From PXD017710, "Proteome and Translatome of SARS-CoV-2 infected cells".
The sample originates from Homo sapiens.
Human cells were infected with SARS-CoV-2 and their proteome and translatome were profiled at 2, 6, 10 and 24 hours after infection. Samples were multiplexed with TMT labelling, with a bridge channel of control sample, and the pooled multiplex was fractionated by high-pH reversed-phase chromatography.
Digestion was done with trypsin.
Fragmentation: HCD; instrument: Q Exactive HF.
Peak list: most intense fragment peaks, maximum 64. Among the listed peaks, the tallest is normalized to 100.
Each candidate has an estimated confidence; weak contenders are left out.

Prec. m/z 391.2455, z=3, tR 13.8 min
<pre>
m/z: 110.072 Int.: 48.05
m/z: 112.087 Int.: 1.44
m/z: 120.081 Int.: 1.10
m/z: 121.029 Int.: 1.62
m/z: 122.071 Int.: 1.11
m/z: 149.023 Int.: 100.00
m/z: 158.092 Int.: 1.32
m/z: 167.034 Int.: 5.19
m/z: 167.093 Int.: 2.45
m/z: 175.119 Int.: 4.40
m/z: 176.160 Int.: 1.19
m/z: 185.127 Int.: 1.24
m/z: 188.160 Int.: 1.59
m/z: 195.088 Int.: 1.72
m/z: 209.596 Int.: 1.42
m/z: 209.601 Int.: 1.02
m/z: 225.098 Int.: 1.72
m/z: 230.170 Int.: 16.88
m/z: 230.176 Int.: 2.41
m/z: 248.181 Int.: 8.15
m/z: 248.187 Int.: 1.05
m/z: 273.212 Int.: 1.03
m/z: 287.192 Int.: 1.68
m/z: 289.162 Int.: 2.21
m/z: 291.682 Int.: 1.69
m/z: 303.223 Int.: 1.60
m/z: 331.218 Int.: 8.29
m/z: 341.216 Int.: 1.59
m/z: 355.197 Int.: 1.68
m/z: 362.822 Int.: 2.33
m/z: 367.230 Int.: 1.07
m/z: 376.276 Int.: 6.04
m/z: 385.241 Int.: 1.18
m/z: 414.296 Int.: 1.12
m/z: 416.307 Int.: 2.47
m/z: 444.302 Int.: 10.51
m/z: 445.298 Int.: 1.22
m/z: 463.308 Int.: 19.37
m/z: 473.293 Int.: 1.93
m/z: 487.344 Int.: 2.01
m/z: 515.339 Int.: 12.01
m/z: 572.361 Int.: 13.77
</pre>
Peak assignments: 110.072 (imm(H)), 167.093 (int(GH-CO)), 185.127 (int(LA)), 195.088 (int(GH)), 225.098 (int(HS)), 230.170 (intact tag), 291.682 (y3-H2O++), 303.223 (a1), 331.218 (b1), 376.276 (y1), 385.241 (precursor-H2O+++), 416.307 (a2), 444.302 (b2), 445.298 (y2-H2O), 463.308 (y2), 487.344 (a3), 515.339 (b3), 572.361 (b4)
Leading candidate: (+229.16)-TLAGHSK(+229.16) - 99%
Bond coverage: 6 of 6
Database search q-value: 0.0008
Protein: Notchless protein homolog 1 (NLE1, Q9NVX2)